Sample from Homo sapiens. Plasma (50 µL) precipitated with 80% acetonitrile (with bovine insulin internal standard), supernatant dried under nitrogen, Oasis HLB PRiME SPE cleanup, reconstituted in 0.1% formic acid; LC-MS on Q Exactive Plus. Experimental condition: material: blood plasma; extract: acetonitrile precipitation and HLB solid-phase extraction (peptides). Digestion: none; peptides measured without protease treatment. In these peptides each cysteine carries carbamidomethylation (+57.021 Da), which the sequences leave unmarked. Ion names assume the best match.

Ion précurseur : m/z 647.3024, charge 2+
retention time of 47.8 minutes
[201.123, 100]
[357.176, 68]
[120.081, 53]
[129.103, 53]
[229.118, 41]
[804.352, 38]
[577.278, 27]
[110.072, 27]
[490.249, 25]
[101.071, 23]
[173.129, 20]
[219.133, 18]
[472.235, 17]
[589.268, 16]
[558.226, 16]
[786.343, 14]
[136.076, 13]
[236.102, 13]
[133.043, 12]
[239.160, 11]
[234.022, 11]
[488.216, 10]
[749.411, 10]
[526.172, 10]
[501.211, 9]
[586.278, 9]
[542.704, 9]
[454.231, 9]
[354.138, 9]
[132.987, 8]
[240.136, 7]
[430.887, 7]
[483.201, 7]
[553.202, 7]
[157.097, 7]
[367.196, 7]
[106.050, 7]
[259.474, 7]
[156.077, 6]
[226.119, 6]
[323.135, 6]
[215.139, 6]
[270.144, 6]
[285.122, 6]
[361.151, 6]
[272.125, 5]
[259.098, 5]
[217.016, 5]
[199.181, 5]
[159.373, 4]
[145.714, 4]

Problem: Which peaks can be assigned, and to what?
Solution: y(1) +S at 106.05, y(2) +L at 219.13, y(5) +PSS at 490.25, y(6) +S at 577.28, b(2) +DI at 229.12, b(3) +Q at 357.18, b(4) +M at 488.22, b(5) +T at 589.27, b(7) +QS at 804.35, y(5)-H2O at 472.24, b(7)-H2O at 786.34, a(2) at 201.12, internal SPS at 272.13, internal QMT at 361.15, immonium Q at 101.07

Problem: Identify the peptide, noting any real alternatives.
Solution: DIQMTQSPSSLS [confident]

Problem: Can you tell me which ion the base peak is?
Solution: Ion: a(2). m/z: 201.123. Corresponds to the first 2 residues (DI), charge 1+, minus CO.

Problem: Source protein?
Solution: Immunoglobulin kappa variable 1D-16 (IGKV1D-16, P01601), residues 23 to 34; it is shared, with other genes numbering 5.

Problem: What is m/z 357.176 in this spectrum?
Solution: The peak at m/z 357.176 is assigned to b(3), which represents the first 3 residues (DIQ), charge 1+.